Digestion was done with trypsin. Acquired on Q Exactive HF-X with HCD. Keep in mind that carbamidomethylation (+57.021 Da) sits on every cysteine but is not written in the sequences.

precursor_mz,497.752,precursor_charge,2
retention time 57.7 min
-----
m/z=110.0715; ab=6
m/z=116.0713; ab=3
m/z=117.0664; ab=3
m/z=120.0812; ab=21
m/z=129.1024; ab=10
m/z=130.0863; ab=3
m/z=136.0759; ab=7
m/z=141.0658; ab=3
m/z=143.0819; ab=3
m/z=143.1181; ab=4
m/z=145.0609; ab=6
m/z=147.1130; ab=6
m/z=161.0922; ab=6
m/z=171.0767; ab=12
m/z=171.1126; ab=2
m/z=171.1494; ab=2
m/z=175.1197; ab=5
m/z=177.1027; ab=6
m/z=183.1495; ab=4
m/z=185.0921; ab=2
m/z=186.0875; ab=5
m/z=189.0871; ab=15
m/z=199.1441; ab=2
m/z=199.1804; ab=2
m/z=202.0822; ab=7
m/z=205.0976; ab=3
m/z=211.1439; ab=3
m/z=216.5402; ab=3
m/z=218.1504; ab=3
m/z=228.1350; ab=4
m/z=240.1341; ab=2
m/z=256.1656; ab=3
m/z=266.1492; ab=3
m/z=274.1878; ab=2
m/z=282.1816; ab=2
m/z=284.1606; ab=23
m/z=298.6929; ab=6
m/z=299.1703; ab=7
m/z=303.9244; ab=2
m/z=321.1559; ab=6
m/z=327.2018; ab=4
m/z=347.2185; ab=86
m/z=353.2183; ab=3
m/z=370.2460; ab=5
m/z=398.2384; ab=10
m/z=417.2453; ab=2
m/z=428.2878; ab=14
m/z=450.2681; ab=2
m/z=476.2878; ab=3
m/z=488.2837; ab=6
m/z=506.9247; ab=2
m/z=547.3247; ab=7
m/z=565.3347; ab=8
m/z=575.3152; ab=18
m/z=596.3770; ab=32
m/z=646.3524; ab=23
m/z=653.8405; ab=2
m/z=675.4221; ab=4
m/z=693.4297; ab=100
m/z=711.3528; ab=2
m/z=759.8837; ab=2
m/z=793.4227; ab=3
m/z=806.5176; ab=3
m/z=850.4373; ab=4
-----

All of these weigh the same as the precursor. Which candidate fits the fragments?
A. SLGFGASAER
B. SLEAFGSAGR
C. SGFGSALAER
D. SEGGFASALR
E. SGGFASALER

E fits best. Count of matched b and y ions: 1 for A, 1 for B, 5 for C, 1 for D and 9 for E.

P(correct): 0.99
Annotated peaks:
a2 117.0664
Imm-F 120.0812
b2 145.0609
y1 175.1197
b3 202.0822
y3 417.2453
y4 488.2837
y5 575.3152
y6 646.3524
y7 793.4227
y8 850.4373